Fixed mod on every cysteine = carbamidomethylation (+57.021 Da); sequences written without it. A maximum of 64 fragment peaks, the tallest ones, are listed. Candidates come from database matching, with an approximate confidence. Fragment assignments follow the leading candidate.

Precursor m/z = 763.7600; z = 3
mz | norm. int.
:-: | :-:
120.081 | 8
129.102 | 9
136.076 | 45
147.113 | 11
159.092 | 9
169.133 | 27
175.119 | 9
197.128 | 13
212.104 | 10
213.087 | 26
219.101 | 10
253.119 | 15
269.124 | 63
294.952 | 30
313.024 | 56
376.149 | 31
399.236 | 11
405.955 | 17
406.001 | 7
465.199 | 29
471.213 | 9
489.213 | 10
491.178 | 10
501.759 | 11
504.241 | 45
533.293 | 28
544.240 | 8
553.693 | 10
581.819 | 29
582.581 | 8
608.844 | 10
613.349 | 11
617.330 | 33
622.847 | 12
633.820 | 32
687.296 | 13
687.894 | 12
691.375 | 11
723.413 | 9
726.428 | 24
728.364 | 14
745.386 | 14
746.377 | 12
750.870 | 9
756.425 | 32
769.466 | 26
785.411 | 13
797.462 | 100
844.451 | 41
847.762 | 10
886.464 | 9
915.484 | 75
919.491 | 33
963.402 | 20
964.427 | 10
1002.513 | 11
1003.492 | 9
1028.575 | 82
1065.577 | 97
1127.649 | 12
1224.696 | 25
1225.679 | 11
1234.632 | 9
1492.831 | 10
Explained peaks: [(147.113, "y1"), (504.241, "y4"), (617.330, "y5"), (745.386, "y6"), (844.451, "y7"), (915.484, "y8"), (1028.575, "y9"), (1127.649, "y10"), (1224.696, "y11"), (726.428, "b7"), (797.462, "b8"), (399.236, "b8^2+"), (1065.577, "b11"), (533.293, "b11^2+"), (581.819, "b12^2+"), (687.894, "b14^2+"), (723.413, "b15^2+"), (129.102, "y1-H2O"), (728.364, "y6-NH3"), (622.847, "b13-NH3^2+"), (769.466, "a8"), (169.133, "int. PV-CO"), (197.128, "int. PV"), (212.104, "int. NP"), (269.124, "int. PGN")]
First choice: RLGGLTQAPGNPVLAVQINQDK
Reliability: very strong
Modifications: none; Formula: C99H169N31O31; Explained intensity: 57%; Neutral mass: 2288.258 Da; Stretches of unproven order: R1-Q7, P9-N11, N19-D21

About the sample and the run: Derived from Homo sapiens. The technique used to fragment the peptides was HCD.